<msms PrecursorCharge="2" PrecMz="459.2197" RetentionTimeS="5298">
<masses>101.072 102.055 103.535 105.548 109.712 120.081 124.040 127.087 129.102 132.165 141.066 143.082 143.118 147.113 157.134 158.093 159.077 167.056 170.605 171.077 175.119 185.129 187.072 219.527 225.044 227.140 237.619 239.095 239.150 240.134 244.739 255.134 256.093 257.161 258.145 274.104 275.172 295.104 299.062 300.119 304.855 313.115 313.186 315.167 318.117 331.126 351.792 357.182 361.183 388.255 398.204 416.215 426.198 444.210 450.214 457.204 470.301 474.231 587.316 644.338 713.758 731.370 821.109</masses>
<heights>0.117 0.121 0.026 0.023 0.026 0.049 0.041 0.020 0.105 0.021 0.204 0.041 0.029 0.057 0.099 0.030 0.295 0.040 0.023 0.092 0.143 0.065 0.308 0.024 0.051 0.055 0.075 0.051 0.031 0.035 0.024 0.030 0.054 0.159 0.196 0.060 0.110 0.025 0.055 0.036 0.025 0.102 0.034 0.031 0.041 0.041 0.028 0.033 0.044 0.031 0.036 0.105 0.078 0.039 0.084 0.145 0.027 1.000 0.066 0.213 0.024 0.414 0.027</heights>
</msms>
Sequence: GESGIP(ox)GER (confidence 90%)
Elemental formula: C36H60N12O16
Error: -0.2 ppm
Explained intensity: 68%
Backbone bonds with an ion: 6 of 8
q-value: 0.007
Protein: BMA-EMB-9, isoform a (Bma-emb-9, A0A1I9G4A2)
Stretches of unproven order: G1-E2, G7-E8
Fragment assignments:
- 102.055: imm E
- 143.082: int(P(ox)G-CO)
- 158.093: y1-NH3
- 159.077: a2
- 171.077: int(P(ox)G)
- 175.119: y1
- 187.072: b2
- 227.140: int(IP(ox))
- 237.619: y4++
- 240.134: int(SGI-H2O)
- 256.093: b3-H2O
- 258.145: int(SGI)
- 274.104: b3
- 300.119: int(P(ox)GE)
- 313.115: b4-H2O
- 331.126: b4
- 357.182: y7-H2O++
- 361.183: y3
- 416.215: a5
- 426.198: b5-H2O
- 444.210: b5
- 450.214: precursor-H2O++
- 457.204: y4-NH3
- 474.231: y4
- 587.316: y5
- 644.338: y6
- 731.370: y7

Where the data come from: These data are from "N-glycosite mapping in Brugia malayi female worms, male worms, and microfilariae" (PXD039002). Taxonomy: Brugia malayi. Proteolysis was carried out with trypsin. Mass spectrometer used: Q Exactive.